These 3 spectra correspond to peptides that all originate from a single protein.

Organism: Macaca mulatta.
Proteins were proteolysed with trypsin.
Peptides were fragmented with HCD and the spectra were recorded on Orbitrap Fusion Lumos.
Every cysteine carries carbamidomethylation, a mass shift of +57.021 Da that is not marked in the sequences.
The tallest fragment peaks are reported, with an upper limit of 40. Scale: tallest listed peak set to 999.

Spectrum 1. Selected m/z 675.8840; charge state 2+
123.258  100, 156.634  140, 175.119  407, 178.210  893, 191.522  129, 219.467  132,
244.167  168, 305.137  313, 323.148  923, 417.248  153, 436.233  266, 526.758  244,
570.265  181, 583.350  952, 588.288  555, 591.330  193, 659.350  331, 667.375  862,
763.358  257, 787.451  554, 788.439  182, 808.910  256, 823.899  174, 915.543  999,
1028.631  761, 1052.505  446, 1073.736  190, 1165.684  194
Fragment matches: {"175.119": "y1", "305.137": "b3-H2O", "323.148": "b3", "417.248": "y3", "436.233": "b4", "583.350": "y9²⁺", "659.350": "y5", "667.375": "prec-NH3²⁺", "787.451": "y6", "915.543": "y7", "1028.631": "y8", "1165.684": "y9"}
Hits:
#1 NAHLKKQNLER: 0.99

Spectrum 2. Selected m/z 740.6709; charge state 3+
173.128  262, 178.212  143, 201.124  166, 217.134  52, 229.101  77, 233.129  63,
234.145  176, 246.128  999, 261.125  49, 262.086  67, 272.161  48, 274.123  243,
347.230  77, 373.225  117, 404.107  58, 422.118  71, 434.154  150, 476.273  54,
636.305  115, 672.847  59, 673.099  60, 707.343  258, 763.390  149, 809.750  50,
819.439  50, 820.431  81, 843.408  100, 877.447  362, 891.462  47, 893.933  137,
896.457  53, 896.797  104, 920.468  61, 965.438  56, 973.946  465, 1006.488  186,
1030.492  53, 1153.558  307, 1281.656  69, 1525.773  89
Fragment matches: {"173.128": "internal IS-CO", "201.124": "internal IS", "234.145": "y2", "246.128": "a2", "262.086": "internal CT", "274.123": "b2", "347.230": "y3", "373.225": "internal PFK", "404.107": "internal CTC-H2O", "422.118": "internal CTC", "434.154": "b3", "476.273": "y4", "636.305": "y5", "707.343": "y6", "763.390": "y13²⁺", "820.431": "y7", "843.408": "y14²⁺", "877.447": "y8", "893.933": "y15²⁺", "965.438": "y16-NH3²⁺", "973.946": "y16²⁺", "1006.488": "y9", "1030.492": "y17²⁺", "1153.558": "y10", "1281.656": "y11", "1525.773": "y13"}
Hits:
#1 CLCTCPFKFEGIACEISK: 0.99

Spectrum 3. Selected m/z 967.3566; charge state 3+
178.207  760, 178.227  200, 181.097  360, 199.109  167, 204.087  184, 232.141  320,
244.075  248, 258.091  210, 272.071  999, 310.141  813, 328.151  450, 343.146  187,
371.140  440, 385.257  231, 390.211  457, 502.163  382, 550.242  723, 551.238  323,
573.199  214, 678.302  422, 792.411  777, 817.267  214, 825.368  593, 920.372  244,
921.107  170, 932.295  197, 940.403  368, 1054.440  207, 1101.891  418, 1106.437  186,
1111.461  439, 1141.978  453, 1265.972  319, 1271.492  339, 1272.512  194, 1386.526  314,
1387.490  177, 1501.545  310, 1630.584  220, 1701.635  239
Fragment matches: {"181.097": "internal PT-H2O", "199.109": "internal PT", "232.141": "y2", "244.075": "a2", "258.091": "internal PC", "272.071": "b2", "310.141": "internal PTE-H2O", "328.151": "internal PTE", "343.146": "a3", "371.140": "b3", "390.211": "y4", "502.163": "internal PCED", "550.242": "y5", "573.199": "internal PCEDA", "678.302": "y6", "825.368": "y7", "940.403": "y8", "1054.440": "y9", "1101.891": "y19²⁺", "1111.461": "y10", "1271.492": "y11", "1386.526": "y12", "1501.545": "y13", "1630.584": "y14", "1701.635": "y15"}
Hits:
#1 (pyro)-QCVPTEPCEDAEDDCGNDFQCGTGR: 0.99

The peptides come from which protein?
Complement component C9 (C9, F7GRY2).

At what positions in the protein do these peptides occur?
QCVPTEPCEDAEDDCGNDFQCGTGR (87-111), NAHLKKQNLER (488-498), CLCTCPFKFEGIACEISK (528-545).

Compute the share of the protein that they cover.
The coverage comes to 54 of 561 residues, or 10%.